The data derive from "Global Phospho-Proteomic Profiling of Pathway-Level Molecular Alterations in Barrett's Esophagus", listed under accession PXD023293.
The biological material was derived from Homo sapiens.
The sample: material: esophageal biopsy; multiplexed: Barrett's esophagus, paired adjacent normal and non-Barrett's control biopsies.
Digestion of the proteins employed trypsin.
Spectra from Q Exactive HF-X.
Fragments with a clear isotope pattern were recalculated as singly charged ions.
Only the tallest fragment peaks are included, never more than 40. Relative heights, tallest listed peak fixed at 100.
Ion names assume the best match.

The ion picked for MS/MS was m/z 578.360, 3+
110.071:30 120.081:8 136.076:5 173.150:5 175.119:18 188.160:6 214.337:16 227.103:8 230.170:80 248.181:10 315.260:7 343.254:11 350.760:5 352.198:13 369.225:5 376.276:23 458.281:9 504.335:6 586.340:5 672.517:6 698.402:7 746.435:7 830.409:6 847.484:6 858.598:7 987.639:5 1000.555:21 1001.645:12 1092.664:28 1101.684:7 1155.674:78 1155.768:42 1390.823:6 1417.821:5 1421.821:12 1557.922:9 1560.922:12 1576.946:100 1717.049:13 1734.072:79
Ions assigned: 376.276 (y1); 504.335 (y2); 746.435 (y4); 847.484 (y5); 1390.823 (y7); 343.254 (b1); 350.760 (b2 2+); 987.639 (b4); 1101.684 (b5); 315.260 (a1); 672.517 (a2); 858.598 (a3); 230.170 (whole tag)
Candidates:
  (tmt)-LK(tmt)WTNQQK(tmt) 0.90
Modifications: a TMT 6/10/11-plex tag on the N-terminus, a TMT 6/10/11-plex tag on K2 and a TMT 6/10/11-plex tag on K8 | Elemental formula: C71[13C]12H136N17[15N]3O19 | Intensity explained: 24% | Bonds covered: 7 of 7 | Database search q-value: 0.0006 | Protein: Complement factor H-related protein 2 (CFHR2, P36980) | Residues: 221-228 | Taxon: Homo sapiens | Observed mass: 1732.058 Da | Order not shown by the fragments: none